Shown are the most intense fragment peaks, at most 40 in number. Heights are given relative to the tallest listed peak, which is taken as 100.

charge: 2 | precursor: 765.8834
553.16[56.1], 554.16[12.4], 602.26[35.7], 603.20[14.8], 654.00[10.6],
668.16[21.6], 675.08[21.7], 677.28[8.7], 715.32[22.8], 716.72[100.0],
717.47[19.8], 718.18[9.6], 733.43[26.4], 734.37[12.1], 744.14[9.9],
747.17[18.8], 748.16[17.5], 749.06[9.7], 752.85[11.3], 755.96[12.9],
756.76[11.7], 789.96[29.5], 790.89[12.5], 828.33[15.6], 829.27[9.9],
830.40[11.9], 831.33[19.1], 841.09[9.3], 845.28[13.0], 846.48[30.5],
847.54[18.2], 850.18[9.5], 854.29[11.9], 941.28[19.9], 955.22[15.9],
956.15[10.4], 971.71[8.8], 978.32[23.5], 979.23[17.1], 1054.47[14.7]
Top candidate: N[Deamidated]YVVLSWDPPSPR, probability 80%; alternatively none of these, probability 20%
Ions assigned: 553.16 = y5 | 668.16 = y6 +D | 854.29 = y7 +W | 941.28 = y8 +S | 1054.47 = y9 +L | 677.28 = b6 | 978.32 = b8 +WD | 845.28 = b7-H2O | 554.16 = y5 isotope | 979.23 = b8 isotope

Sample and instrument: Proteins were digested with trypsin. Method used for fragmentation: CID. Low-resolution MS/MS; allow 0.5 m/z on fragment masses.